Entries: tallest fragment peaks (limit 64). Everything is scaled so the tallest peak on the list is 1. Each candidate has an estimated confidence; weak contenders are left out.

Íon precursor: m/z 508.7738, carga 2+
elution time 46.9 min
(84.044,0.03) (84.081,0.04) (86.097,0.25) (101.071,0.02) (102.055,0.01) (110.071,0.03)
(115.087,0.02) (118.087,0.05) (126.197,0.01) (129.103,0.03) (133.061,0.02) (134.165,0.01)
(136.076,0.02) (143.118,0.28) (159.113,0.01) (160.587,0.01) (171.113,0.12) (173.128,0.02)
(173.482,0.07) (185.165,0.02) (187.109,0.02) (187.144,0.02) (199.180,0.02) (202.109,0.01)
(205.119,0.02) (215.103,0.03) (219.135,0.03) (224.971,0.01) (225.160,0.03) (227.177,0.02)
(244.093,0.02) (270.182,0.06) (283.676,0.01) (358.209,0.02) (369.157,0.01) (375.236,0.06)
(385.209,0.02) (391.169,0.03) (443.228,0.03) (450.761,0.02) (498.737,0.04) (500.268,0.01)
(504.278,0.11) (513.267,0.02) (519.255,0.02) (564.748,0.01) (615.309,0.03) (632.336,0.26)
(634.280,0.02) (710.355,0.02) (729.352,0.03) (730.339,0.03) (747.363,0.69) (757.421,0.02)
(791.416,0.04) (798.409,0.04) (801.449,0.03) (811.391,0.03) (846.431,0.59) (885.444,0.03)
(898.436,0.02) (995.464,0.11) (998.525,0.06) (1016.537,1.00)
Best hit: GLVDQERSL
Match confidence: almost certain
Elemental formula: C42H73N13O16
Calculated mass: 1015.5298 Da
Bonds covered: 7 of 8
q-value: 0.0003
Ions assigned:
1016.537,precursor
747.363,y6
846.431,y7
143.118,a2
632.336,y5
86.097,L/I immonium
171.113,b2
504.278,y4
375.236,y3
270.182,b3
798.409,b7
730.339,y6-NH3
615.309,y5-NH3
443.228,b8++
84.044,E-H2O immonium
885.444,b8
729.352,y6-H2O
215.103,internal VD
219.135,y2
101.071,Q immonium
187.109,internal VD-CO
358.209,y3-NH3
385.209,b4
513.267,b5
244.093,internal DQ
102.055,E immonium

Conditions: Organism(s): Homo sapiens. Experimental condition: run type: fraction series; strain: SK-N-MC expressing HLA-A*02:01; material: cells; health: Ewing sarcoma; treatment: untreated; extract: HLA class I peptides (bb7.2 immunoprecipitation); fraction: 5. Enzyme: none (no digestion step). Instrument used: Orbitrap Fusion.